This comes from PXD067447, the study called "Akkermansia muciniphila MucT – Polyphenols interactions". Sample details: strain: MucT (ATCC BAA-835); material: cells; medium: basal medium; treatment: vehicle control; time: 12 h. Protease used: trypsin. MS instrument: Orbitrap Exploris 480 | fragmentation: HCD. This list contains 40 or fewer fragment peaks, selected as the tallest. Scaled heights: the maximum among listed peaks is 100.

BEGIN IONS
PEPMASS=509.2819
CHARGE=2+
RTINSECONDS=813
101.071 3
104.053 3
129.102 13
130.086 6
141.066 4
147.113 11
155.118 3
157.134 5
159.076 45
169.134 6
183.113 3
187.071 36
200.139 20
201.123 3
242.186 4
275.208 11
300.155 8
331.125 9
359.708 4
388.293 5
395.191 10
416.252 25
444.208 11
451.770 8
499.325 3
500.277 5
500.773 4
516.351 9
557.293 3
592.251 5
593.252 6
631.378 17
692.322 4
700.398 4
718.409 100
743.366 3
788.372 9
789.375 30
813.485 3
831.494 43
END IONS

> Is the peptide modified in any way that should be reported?
None to report.

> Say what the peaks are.
718.409 y6
159.076 a2
831.494 y7
187.071 b2
416.252 y7(2+)
631.378 y5
129.102 y1-18
275.208 y2
444.208 internal LSDQ
147.113 y1
331.125 internal SDQ
516.351 y4
300.155 b3
451.770 y8(2+)
130.086 y1-17
500.277 prec-18(2+)
388.293 y3
700.398 y6-18
500.773 prec-17(2+)
359.708 y6(2+)
242.186 internal LK
101.071 immonium Q
499.325 y4-17
183.113 internal LS-18
813.485 y7-18
201.123 internal LS

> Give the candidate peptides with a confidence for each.
DALSDQLKK
How sure: 0.99